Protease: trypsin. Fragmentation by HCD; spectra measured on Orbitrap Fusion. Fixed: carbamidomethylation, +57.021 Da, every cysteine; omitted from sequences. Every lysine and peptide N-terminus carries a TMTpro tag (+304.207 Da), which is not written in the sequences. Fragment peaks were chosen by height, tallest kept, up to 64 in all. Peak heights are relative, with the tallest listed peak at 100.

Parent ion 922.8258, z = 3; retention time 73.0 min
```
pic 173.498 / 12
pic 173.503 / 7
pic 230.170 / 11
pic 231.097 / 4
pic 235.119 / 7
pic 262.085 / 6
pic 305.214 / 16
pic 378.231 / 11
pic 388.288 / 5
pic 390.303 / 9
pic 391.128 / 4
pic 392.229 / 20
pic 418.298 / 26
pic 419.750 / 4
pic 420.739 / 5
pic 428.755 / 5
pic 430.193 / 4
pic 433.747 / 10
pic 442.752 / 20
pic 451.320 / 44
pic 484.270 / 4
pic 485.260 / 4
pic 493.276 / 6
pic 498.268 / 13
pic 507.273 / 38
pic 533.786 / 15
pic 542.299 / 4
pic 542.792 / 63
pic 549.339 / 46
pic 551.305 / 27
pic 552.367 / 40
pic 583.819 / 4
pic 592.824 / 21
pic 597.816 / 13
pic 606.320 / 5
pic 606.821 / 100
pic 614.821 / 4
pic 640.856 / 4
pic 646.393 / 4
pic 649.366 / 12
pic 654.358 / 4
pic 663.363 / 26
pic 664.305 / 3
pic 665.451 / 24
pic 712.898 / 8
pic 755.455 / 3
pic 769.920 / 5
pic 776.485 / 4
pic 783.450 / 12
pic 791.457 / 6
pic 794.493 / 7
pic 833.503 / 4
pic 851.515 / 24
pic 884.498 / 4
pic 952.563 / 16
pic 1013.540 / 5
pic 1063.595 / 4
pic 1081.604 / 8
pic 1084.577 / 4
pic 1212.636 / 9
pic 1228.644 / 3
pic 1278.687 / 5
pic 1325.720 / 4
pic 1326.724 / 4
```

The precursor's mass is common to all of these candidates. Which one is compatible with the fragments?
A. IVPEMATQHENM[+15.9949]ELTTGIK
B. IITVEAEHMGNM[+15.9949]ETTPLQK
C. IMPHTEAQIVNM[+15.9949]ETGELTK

C, sequence IMPHTEAQIVNM[+15.9949]ETGELTK. Tally of matched b and y ions: 3 for A, 2 for B and 26 for C.

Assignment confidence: near certain, 99%
Marked peaks: 451.320 y1 +K; 552.367 y2 +T; 665.451 y3 +L; 794.493 y4 +E; 851.515 y5 +G; 952.563 y6 +T; 1081.604 y7 +E; 1228.644 y8 +M[+15.9949]; 614.821 y8^2; 418.298 b1 +I; 549.339 b2 +M; 646.393 b3 +P; 783.450 b4 +H; 392.229 b4^2; 884.498 b5 +T; 442.752 b5^2; 1013.540 b6 +E; 507.273 b6^2; 1084.577 b7 +A; 542.792 b7^2; 1212.636 b8 +Q; 606.821 b8^2; 1325.720 b9 +I; 663.363 b9^2; 712.898 b10^2 +V; 769.920 b11^2 +N; 776.485 y4-H2O; 833.503 y5-H2O; 1063.595 y7-H2O; 1278.687 y9-CH4SO; 433.747 b5-H2O^2; 498.268 b6-H2O^2; 533.786 b7-H2O^2; 597.816 b8-H2O^2; 654.358 b9-H2O^2; 390.303 a1; 755.455 a4; 231.097 int. TE; 235.119 int. PH; 262.085 int. NM[+15.9949]; 391.128 int. NM[+15.9949]E; 430.193 int. TEAQ; 664.305 int. PHTEAQ; 305.214 whole tag; 1326.724 b9 iso1